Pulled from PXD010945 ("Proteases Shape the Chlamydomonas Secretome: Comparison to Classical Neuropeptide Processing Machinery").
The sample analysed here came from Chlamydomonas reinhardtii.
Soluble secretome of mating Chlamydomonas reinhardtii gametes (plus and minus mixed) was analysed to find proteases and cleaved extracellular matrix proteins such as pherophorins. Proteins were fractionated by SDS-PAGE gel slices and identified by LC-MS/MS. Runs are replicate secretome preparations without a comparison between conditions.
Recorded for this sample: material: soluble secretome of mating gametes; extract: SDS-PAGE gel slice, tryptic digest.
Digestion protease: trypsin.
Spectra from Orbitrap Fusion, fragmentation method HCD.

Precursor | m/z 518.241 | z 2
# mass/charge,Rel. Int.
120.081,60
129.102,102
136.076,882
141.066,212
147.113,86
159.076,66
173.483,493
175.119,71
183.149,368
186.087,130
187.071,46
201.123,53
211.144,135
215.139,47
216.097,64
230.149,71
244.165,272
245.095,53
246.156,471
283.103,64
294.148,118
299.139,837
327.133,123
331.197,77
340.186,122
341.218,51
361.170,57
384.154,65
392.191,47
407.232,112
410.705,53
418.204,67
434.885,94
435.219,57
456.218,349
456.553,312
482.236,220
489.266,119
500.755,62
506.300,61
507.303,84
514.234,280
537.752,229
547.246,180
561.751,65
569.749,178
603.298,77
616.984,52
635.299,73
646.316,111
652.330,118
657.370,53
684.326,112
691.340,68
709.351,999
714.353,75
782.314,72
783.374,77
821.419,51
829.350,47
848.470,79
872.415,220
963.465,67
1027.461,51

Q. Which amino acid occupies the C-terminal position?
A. Lysine [K].

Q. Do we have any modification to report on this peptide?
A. No, there is none to report.

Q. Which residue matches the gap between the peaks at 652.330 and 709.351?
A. A gap of 57.021 fits glycine (G), residue mass 57.021.

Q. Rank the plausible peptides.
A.
1) YYGYSASPK [very strong]

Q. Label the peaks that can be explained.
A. 129.102 y1-18; 136.076 Imm-Y; 147.113 y1; 244.165 y2; 299.139 a2; 327.133 b2; 331.197 y3; 384.154 b3; 489.266 y5; 635.299 y6-17; 652.330 y6; 691.340 y7-18; 709.351 y7; 872.415 y8
Probably co-isolated: ADPIEPM[Oxidation]HVEGDAR (3+), giving 175.119 y1; 187.071 b2; 246.156 y2; 418.204 y4; 547.246 y5; 646.316 y6; 783.374 y7; 1027.461 y9